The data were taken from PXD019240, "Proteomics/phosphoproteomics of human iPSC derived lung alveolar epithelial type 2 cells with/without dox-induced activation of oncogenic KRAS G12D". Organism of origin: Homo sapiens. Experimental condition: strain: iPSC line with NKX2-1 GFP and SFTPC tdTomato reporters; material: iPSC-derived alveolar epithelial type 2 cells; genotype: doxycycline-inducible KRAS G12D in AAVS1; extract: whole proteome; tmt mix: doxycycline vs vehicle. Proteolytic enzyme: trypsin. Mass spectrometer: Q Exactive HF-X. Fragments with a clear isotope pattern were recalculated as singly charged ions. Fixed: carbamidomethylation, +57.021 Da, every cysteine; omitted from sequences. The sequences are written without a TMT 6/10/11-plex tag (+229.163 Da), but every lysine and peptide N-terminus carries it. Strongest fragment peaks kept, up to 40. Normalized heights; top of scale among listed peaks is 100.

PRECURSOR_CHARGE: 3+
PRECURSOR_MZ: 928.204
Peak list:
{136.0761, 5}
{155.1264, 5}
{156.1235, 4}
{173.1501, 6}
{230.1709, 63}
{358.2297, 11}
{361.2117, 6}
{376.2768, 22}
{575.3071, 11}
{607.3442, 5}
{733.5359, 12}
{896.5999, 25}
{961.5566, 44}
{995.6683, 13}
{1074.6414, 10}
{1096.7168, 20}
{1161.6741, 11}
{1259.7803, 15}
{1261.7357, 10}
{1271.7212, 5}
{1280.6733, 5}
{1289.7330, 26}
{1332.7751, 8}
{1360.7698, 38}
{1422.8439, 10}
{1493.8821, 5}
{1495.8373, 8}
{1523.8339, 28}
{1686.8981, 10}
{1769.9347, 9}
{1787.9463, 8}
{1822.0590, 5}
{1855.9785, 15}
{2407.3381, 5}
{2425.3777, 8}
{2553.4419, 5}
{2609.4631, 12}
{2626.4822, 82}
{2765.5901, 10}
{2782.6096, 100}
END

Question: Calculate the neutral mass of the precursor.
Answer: Using (m/z − 1.00728) × 3, the mass is 2781.590 Da.

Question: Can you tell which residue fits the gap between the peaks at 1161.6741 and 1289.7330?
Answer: Here the gap is 128.0589, a match for glutamine (Q) with its residue mass of 128.0586.

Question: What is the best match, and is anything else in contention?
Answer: QMKDISQAYYTVYKK
Confidence: 0.99

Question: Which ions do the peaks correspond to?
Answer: precursor (2782.6096); intact tag (230.1709); b4 (961.5566); b8 (1360.7698); b9 (1523.8339); b7 (1289.7330); y3 (896.5999); y1 (376.2768); y5 (1096.7168); y6 (1259.7803); y4 (995.6683); y2 (733.5359); b6 (1161.6741); b1 (358.2297); b10 (1686.8981); b5 (1074.6414); a7 (1261.7357); y7 (1422.8439); b11-18 (1769.9347); a9 (1495.8373); b11 (1787.9463); a8 (1332.7751); y14 (2425.3777); y8 (1493.8821); b14 (2407.3381); Imm-Y (136.0761); b7-18 (1271.7212); y11 (1822.0590)

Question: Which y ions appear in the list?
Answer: y1, y2, y3, y4, y5, y6, y7, y8, y11 and y14.